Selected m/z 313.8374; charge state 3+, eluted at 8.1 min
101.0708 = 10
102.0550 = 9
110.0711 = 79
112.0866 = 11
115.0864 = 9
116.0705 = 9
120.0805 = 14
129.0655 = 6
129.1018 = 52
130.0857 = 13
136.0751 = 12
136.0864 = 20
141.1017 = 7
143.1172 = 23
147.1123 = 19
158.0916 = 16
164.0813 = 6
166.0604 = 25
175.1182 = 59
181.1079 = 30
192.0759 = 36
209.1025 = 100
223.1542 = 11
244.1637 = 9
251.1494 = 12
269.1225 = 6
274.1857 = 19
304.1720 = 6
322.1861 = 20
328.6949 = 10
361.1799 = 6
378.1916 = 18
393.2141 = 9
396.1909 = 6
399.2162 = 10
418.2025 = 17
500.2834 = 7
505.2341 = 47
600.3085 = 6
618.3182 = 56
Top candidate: IAHLSGGER, 99%
Chemical formula: C39H66N14O13 | Calculated mass: 938.4934 Da | Share of listed intensity explained: 42% | Precursor neutral mass: 938.490 Da
Fragment annotation: 102.0550 = immonium E; 110.0711 = immonium H; 112.0866 = immonium R-NH3; 158.0916 = y(1)-NH3; 175.1182 = y(1); 304.1720 = b(3)-H2O; 322.1861 = b(3); 361.1799 = y(3); 378.1916 = y(7)++; 418.2025 = y(4); 505.2341 = y(5); 600.3085 = y(6)-H2O; 618.3182 = y(6)

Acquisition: Peptides were generated by digestion with trypsin. Note that the data were acquired on Q Exactive HF with HCD fragmentation.